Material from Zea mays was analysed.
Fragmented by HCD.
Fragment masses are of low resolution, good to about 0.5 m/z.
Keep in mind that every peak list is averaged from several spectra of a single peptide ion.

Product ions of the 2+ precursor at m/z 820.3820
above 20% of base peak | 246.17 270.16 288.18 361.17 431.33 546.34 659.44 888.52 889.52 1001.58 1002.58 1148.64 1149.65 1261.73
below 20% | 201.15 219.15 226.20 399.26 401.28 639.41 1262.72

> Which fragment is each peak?
  888.52 y9
  1148.64 y11
  1001.58 y10
  361.17 b3-H2O
  431.33 y5
  1149.65 y11 isotope
  659.44 y7
  1002.58 y10 isotope
  889.52 y9 isotope
  1261.73 y12
  546.34 y6
  1262.72 y12 isotope
  639.41 b5
  219.15 b2
  201.15 b2-H2O

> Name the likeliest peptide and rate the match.
MSC(+57.02)LFINDLDAGAGR, 0.99